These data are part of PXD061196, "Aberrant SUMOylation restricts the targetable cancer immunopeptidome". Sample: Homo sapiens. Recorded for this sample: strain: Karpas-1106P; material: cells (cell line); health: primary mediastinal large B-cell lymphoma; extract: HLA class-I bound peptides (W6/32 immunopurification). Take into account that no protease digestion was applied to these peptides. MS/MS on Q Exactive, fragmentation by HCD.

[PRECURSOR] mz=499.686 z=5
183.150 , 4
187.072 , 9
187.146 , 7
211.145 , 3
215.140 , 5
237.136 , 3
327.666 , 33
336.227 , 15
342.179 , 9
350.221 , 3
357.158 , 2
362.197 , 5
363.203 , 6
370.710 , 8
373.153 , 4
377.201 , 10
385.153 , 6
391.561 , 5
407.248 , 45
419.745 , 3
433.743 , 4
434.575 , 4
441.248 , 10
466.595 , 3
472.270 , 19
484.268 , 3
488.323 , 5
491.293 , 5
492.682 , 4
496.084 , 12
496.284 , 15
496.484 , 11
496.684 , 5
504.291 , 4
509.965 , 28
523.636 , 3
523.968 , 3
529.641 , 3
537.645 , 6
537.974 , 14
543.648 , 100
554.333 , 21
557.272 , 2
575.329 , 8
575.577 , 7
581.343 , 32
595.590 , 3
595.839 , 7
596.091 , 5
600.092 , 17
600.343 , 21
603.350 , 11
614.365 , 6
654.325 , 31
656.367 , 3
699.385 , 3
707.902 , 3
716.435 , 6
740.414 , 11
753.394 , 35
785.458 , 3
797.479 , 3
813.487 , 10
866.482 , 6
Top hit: PVREGDVLTLLESEREARRLR - 90%
Modifications: none
Chemical formula: C105H184N36O34
Theoretical neutral mass: 2493.3776 Da
Explained intensity: 57%
Protein: Small ribosomal subunit protein eS28 (RPS28, P62857)
Residues: 49-69
Taxon: Homo sapiens
Order not shown by the fragments: P1-D6, S13-E16, A17-R21
Annotated peaks: y5^2+ = 336.227, y9^3+ = 391.561, y10^3+ +E = 434.575, y11^2+ +L = 707.902, y11^3+ = 472.270, y12^3+ +L = 509.965, y13^3+ +T = 543.648, y14^3+ +L = 581.343, y15^3+ +V = 614.365, b6 = 654.325, b6^2+ = 327.666, b7 +V = 753.394, b7^2+ = 377.201, b8 +L = 866.482, b8^2+ = 433.743, b9^2+ +T = 484.268, y11-NH3^2+ = 699.385, precursor-H2O^5+ = 496.084, precursor-NH3^5+ = 496.284, int EG = 187.072, int LT-CO = 187.146, int LT = 215.140, precursor-NH3^5+ M+1 = 496.484, precursor-NH3^5+ M+2 = 496.684